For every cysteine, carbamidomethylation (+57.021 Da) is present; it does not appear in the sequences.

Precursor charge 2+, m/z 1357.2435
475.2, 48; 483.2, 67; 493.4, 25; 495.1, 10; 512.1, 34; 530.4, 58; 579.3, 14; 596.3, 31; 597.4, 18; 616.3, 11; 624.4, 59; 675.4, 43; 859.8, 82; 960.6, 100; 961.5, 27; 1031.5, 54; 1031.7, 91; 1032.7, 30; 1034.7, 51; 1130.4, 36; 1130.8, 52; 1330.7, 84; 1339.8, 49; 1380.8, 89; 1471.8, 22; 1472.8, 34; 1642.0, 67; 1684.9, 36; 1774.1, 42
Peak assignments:
* 475.2 = y(4)
* 675.4 = y(6)
* 859.8 = y(8)
* 960.6 = y(9)
* 1031.7 = y(10)
* 1130.8 = y(11)
* 1642.0 = y(17)
* 624.4 = b(7)-H2O
* 961.5 = y(9) iso1
* 1032.7 = y(10) iso1
Assignment: AGTSLVIPSDMGNVGALVATALSIVQTK
Estimated probability: 0.90
PTMs: none
Monoisotopic mass: 2712.4732 Da
Precursor mass error: -0.3 ppm
Backbone bonds with an ion: 7 of 27
Observed mass: 2712.472 Da

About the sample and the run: This one is from Acidithiobacillus caldus. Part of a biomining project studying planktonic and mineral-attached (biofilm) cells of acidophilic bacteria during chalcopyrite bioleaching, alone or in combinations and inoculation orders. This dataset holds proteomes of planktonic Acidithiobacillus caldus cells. For digestion, trypsin was used. For these measurements the instrument was LTQ Orbitrap Elite. The fragment scans are low resolution (about ±0.5 m/z).